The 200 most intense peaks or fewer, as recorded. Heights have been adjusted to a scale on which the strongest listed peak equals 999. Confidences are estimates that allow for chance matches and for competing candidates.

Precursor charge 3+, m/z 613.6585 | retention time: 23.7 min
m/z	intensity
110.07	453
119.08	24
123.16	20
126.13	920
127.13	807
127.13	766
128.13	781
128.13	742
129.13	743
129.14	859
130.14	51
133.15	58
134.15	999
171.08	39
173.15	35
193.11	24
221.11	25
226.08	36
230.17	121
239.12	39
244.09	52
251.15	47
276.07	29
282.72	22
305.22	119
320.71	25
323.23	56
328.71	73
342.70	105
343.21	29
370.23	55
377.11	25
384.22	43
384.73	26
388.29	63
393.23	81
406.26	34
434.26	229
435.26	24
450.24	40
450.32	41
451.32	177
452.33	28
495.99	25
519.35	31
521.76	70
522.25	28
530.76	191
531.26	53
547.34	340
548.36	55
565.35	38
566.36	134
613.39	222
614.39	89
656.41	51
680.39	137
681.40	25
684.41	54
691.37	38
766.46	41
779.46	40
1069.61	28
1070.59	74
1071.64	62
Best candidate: (tmtpro)-ELHTC(cam)DVNDK(tmtpro) 99%
Chemical formula: C65[13C]14H129N17[15N]4O26S; Calculated mass: 1837.9489 Da; Error: +2.6 ppm; Share of listed intensity explained: 85%; Organism: Mus musculus; Measured neutral mass: 1837.954 Da
Peak assignments: immonium H 110.07, reporter ion 126.13, reporter ion 127.13, reporter ion 127.13, reporter ion 128.13, reporter ion 128.13, reporter ion 129.13, reporter ion 129.14, reporter ion 130.14, reporter ion 133.15, reporter ion 134.15, int(HT) 239.12, int(C(cam)D) 276.07, cleaved tag 305.22, b3²⁺ 342.70, b3²⁺ 13C 343.21, int(TC(cam)D) 377.11, b4-H2O²⁺ 384.22, b4-H2O²⁺ 13C 384.73, b4²⁺ 393.23, a1 406.26, b1 434.26, y1 451.32, y1 13C 452.33, a2 519.35, b6-H2O²⁺ 521.76, b6²⁺ 530.76, b6²⁺ 13C 531.26, b2 547.34, a3 656.41, y3 680.39, y3 13C 681.40, b3 684.41, y4 779.46

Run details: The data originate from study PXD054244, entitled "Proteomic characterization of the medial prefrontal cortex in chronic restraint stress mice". The specimen is from Mus musculus. Recorded for this sample: material: medial prefrontal cortex. Proteins were digested with trypsin. Instrument = Orbitrap Fusion Lumos.